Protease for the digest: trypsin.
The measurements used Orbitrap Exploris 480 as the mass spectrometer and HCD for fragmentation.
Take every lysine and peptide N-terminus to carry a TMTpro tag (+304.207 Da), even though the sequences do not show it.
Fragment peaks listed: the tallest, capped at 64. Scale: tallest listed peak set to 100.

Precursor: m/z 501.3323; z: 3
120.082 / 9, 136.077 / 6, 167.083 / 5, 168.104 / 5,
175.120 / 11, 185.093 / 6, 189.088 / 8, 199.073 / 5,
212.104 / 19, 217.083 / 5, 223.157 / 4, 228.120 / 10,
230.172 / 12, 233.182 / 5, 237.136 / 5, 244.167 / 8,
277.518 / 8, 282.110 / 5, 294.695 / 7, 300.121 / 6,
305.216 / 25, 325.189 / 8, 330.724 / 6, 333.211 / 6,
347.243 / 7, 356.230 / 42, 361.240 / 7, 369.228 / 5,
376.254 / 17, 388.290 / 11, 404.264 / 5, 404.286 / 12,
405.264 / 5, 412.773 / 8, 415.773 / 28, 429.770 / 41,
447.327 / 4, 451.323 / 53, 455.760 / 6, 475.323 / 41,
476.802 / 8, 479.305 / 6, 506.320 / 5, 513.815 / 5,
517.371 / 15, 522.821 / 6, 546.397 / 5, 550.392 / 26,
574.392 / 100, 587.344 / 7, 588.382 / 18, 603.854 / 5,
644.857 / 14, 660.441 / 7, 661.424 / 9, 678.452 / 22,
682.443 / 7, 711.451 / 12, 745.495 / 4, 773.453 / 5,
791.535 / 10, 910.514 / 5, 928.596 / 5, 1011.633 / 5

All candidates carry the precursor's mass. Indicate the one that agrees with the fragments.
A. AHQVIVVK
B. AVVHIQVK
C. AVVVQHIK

B

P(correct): 99%
Ion assignments:
mz,ion
574.392,b_3
451.323,y_1
356.230,b_4++
475.323,b_2
550.392,y_2
305.216,tag ion
678.452,y_3
376.254,b_1
711.451,b_4
791.535,y_4
661.424,y_3-NH3
412.773,b_5++
476.802,b_6++
660.441,y_3-H2O
237.136,int. VH
928.596,y_5
546.397,a_3
447.327,a_2